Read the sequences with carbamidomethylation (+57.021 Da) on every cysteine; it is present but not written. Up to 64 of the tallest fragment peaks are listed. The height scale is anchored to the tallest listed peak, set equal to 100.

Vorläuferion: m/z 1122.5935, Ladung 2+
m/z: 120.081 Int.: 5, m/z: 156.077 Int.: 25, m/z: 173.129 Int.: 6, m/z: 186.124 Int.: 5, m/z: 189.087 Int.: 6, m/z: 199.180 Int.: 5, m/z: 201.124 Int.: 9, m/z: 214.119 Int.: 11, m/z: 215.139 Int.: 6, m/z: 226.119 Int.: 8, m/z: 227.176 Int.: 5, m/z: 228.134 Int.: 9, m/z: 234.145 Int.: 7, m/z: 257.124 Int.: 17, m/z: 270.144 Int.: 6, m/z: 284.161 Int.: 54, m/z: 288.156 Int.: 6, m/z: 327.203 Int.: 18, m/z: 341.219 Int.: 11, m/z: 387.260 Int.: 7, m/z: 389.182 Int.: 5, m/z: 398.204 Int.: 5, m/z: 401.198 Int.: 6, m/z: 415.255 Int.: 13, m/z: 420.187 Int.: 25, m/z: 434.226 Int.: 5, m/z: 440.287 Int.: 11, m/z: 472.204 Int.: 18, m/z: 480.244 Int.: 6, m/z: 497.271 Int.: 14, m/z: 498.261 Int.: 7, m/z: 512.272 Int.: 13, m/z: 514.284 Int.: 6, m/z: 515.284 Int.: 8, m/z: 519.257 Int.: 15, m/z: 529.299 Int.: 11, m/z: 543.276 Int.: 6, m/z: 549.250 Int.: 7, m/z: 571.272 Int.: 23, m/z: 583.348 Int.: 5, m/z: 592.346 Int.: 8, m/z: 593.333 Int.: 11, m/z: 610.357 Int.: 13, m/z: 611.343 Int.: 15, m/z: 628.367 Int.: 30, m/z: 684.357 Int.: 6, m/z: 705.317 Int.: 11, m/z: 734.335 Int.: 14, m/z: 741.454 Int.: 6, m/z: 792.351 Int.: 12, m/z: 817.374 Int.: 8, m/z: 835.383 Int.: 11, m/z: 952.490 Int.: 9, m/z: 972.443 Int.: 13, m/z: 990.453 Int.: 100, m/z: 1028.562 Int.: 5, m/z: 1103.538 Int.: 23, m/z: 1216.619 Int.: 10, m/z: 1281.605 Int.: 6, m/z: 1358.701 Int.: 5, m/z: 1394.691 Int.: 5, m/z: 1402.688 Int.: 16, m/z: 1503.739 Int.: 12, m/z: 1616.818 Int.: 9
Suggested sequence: STLINVLTGELLPTSGEVYTH
Probability: 99%
Calculated mass: 2243.1685 Da | Error: +1.7 ppm | Bonds covered: 15 of 20 | Residues whose order the peaks leave open: S1-T2, G9-E10, P13-T14, G16-E17
Ions assigned: 156.077 y1, 257.124 y2, 420.187 y3, 519.257 y4, 705.317 y6, 792.351 y7, 990.453 y9, 1103.538 y10, 1216.619 y11, 1402.688 y13, 1503.739 y14, 1616.818 y15, 189.087 b2, 415.255 b4, 529.299 b5, 628.367 b6, 741.454 b7, 1028.562 b10, 972.443 y9-H2O, 284.161 b3-H2O, 512.272 b5-NH3, 610.357 b6-H2O, 611.343 b6-NH3, 387.260 a4, 186.124 int(NV-CO), 199.180 int(LI-CO), 214.119 int(NV), 215.139 int(TL), 227.176 int(LI), 228.134 int(IN), 327.203 int(INV), 341.219 int(LIN), 440.287 int(LINV), 472.204 int(PTSGE), 571.272 int(PTSGEV)

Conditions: The sample was taken from Saccharomyces cerevisiae. Experimental condition: material: affinity-purified protein complexes from cell lysate; medium: YPD rich medium; time: grown to OD600 1.0; extract: anti-FLAG or IgG bead affinity purification, on-bead trypsin digest. Digestion of the proteins employed trypsin. MS/MS on Q Exactive HF, fragmentation by HCD.